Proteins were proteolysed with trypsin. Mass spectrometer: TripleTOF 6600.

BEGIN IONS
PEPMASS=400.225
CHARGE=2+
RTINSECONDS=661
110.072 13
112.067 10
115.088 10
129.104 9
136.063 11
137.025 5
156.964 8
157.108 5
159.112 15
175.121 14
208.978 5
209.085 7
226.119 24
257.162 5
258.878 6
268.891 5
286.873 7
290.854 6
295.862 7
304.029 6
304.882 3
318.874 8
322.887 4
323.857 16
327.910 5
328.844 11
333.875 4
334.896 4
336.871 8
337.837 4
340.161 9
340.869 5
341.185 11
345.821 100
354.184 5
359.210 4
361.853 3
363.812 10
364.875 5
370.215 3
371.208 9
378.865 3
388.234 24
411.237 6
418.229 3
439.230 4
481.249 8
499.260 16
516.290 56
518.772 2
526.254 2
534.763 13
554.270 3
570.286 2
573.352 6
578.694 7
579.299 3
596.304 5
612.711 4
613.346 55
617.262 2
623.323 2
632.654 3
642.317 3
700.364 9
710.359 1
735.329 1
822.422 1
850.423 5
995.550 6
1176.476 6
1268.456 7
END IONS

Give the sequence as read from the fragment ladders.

Given a precursor m/z of 400.225 and a charge of 2+, the neutral mass equals 798.435 Da.

y ions in order from the C-terminus, measured from water plus a proton (19.018):
y1 175.121: +156.103 = R
y3 388.234: +213.113 = a gap that fits G + R, or N + V (order open)
y4 516.290: +128.056 = Q
y5 613.346: +97.056 = P
y6 700.364: +87.018 = S
End of the y ladder to MH+: 99.08 = V

Combined: VSPQ(213.113 Da)R. These steps give only the mass of each gap.

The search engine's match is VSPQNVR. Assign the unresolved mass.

213.113: NV, 213.111 by calculation
Calculated mass 798.435 Da; observed 798.435 Da.

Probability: 0.99
What each peak is:
175.121 → y1
388.234 → y3
516.290 → y4
613.346 → y5
700.364 → y6
526.254 → b5
157.108 → y1-H2O
257.162 → y2-NH3
371.208 → y3-NH3
499.260 → y4-NH3
596.304 → y5-NH3
159.112 → a2
340.161 → int PQN
439.230 → int PQNV